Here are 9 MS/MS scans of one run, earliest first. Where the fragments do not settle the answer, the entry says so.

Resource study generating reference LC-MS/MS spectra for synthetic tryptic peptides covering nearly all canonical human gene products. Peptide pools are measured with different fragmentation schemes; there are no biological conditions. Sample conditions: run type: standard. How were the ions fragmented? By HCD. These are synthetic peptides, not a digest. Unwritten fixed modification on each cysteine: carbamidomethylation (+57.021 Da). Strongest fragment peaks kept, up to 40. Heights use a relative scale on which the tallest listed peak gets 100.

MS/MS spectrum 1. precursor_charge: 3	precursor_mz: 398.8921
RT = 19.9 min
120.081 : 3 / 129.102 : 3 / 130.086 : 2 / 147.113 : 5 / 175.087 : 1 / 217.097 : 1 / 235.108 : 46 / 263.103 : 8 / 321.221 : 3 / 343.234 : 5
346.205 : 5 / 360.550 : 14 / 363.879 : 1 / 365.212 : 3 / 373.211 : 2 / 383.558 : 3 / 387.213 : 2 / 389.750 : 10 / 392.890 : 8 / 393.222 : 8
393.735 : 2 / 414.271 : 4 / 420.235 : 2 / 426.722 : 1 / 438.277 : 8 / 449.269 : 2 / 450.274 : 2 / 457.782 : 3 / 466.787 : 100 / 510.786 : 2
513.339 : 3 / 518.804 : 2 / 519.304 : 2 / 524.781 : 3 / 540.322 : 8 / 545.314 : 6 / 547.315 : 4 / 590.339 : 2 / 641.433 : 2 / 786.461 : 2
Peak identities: 147.113 y1 | 343.234 y3 | 414.271 y4 | 513.339 y5 | 641.433 y6 | 321.221 y6 2+ | 389.750 y7 2+ | 438.277 y8 2+ | 466.787 y9 2+ | 540.322 y10 2+ | 360.550 y10 3+ | 263.103 b2 | 426.722 b8 2+ | 524.781 b10 2+ | 129.102 y1-H2O | 130.086 y1-NH3 | 235.108 a2 | 392.890 p-H2O 3+ | 420.235 internal-GPHK | 120.081 imm F | 393.222 p-H2O 3+ isotope
Best match: DFGPHKVAPVK 99%
Measured neutral mass: 1193.654 Da

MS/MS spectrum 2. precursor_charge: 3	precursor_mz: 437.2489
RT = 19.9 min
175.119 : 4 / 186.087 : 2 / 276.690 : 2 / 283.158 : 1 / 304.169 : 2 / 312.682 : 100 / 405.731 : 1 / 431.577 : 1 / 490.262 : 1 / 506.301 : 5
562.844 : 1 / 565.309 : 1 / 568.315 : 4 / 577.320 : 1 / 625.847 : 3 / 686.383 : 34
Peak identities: 175.119 y1 | 490.262 y4 | 686.383 y6 | 577.320 y10 2+ | 312.682 b5 2+ | 568.315 b10 2+ | 304.169 b5-NH3 2+ | 431.577 p-NH3 3+ | 565.309 internal-PRVDP
Best match: RPRVDPVLSDR 90%
Measured neutral mass: 1308.725 Da

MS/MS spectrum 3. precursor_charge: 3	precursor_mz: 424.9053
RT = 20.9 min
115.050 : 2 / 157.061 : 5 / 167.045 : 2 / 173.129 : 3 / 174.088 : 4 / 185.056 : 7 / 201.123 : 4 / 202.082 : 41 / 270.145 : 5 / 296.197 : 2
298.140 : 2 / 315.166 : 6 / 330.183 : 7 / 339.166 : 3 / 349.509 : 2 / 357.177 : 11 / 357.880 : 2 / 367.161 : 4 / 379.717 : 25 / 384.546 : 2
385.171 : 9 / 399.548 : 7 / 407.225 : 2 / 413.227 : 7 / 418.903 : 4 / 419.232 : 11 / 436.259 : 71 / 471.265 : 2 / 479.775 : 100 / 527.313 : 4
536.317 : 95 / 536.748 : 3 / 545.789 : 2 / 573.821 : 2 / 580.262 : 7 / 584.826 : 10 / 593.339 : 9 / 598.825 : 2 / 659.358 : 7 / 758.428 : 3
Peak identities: 659.358 y5 | 330.183 y5 2+ | 758.428 y6 | 379.717 y6 2+ | 436.259 y7 2+ | 479.775 y8 2+ | 536.317 y9 2+ | 357.880 y9 3+ | 593.339 y10 2+ | 202.082 b2 | 315.166 b3 | 471.265 y8-NH3 2+ | 527.313 y9-H2O 2+ | 584.826 y10-NH3 2+ | 185.056 b2-NH3 | 298.140 b3-NH3 | 385.171 b4-NH3 | 174.088 a2 | 418.903 p-H2O 3+ | 419.232 p-NH3 3+ | 173.129 internal-LS-CO | 201.123 internal-LS
Best match: SNLSLVNQNKR 99%
Measured neutral mass: 1271.694 Da

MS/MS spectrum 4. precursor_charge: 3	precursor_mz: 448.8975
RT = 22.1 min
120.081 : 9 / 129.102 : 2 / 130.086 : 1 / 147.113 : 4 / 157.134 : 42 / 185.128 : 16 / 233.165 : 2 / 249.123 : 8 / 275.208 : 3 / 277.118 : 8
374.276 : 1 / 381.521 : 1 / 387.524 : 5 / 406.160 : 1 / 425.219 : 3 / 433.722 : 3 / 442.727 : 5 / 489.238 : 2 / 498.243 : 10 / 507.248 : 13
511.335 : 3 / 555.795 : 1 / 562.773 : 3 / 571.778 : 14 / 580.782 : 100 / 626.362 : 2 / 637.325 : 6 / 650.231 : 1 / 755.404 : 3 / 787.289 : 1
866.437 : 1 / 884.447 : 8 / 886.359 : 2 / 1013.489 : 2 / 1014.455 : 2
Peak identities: 147.113 y1 | 275.208 y2 | 374.276 y3 | 511.335 y4 | 626.362 y5 | 755.404 y6 | 884.447 y7 | 442.727 y7 2+ | 1013.489 y8 | 507.248 y8 2+ | 580.782 y9 2+ | 387.524 y9 3+ | 637.325 y10 2+ | 425.219 y10 3+ | 185.128 b2 | 129.102 y1-H2O | 130.086 y1-NH3 | 866.437 y7-H2O | 433.722 y7-H2O 2+ | 498.243 y8-H2O 2+ | 571.778 y9-H2O 2+ | 157.134 a2 | 249.123 internal-FE-CO | 277.118 internal-FE | 406.160 internal-FEE | 120.081 imm F
Best match: ALFEEEDHVKK 99%
Measured neutral mass: 1343.671 Da

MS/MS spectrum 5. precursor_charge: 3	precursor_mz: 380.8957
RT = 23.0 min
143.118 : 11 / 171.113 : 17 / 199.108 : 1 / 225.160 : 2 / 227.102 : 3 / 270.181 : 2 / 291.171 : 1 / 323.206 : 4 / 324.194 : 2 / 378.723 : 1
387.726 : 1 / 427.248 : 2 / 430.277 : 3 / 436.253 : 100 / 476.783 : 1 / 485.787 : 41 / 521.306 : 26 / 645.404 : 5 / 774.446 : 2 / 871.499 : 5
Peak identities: 430.277 y4 | 645.404 y6 | 323.206 y6 2+ | 774.446 y7 | 387.726 y7 2+ | 871.499 y8 | 436.253 y8 2+ | 291.171 y8 3+ | 485.787 y9 2+ | 324.194 y9 3+ | 521.306 y10 2+ | 171.113 b2 | 270.181 b3 | 378.723 y7-H2O 2+ | 427.248 y8-H2O 2+ | 476.783 y9-H2O 2+ | 143.118 a2 | 199.108 internal-PE-CO | 227.102 internal-PE
Best match: VAVPESKALAR 99%
Measured neutral mass: 1139.665 Da

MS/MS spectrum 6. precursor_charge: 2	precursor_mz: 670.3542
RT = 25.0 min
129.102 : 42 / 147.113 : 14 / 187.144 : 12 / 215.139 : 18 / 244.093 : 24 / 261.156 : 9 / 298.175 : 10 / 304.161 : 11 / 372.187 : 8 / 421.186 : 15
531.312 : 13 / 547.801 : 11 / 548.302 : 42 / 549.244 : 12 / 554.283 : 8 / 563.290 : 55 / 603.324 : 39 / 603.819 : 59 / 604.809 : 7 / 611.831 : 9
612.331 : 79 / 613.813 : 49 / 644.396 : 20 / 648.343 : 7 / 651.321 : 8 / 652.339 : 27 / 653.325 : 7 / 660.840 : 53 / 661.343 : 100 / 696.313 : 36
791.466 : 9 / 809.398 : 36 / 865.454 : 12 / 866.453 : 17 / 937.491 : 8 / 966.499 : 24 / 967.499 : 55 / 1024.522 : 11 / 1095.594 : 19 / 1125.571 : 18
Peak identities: 147.113 y1 | 261.156 y2 | 421.186 y3 | 549.244 y4 | 696.313 y5 | 809.398 y6 | 937.491 y7 | 1024.522 y8 | 1125.571 y9 | 563.290 y9 2+ | 613.813 y10 2+ | 215.139 b2 | 531.312 b5 | 644.396 b6 | 791.466 b7 | 129.102 y1-H2O | 554.283 y9-H2O 2+ | 604.809 y10-H2O 2+ | 298.175 b3-H2O | 187.144 a2
Best match: ITTSKIFQCNK 99%
Measured neutral mass: 1338.694 Da

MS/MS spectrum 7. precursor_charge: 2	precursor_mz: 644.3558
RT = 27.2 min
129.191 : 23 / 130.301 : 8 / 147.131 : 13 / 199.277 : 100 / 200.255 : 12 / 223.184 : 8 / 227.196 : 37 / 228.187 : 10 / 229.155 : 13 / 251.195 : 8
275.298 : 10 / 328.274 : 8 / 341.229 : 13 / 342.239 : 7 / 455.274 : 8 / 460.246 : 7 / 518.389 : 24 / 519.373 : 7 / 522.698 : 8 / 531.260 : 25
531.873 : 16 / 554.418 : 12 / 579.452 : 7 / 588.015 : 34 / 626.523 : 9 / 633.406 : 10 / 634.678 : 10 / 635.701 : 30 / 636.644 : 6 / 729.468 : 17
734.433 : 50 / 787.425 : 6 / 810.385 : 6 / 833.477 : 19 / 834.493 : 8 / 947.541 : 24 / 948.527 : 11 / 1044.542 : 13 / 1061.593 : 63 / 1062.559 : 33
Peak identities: 810.385 b8-NH3
Best match: IINNVTDGWKK 60%; or another sequence or form 40%
Measured neutral mass: 1286.697 Da

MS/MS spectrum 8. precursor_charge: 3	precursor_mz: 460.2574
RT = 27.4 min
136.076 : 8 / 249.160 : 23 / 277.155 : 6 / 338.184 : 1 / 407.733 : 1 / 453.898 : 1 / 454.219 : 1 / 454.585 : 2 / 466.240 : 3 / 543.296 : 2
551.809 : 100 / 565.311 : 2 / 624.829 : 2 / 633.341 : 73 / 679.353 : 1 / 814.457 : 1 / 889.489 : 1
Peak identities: 338.184 y2 | 466.240 y3 | 565.311 y4 | 679.353 y5 | 889.489 y7 | 551.809 y9 2+ | 633.341 y10 2+ | 277.155 b2 | 814.457 b7 | 407.733 b7 2+ | 543.296 y9-NH3 2+ | 624.829 y10-NH3 2+ | 249.160 a2 | 454.585 p-NH3 3+ | 136.076 imm Y
Best match: LYGRPINVQYR 99%
Measured neutral mass: 1377.750 Da

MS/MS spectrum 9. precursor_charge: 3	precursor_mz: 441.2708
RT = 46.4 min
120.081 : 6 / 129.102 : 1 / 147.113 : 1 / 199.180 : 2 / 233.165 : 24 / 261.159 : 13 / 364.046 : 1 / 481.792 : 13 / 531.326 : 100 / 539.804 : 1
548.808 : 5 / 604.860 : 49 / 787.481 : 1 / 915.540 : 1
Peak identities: 147.113 y1 | 481.792 y8 2+ | 531.326 y9 2+ | 604.860 y10 2+ | 261.159 b2 | 129.102 y1-H2O | 233.165 a2 | 120.081 imm F
Best match: LFVFRLSALQK 90%
Measured neutral mass: 1320.791 Da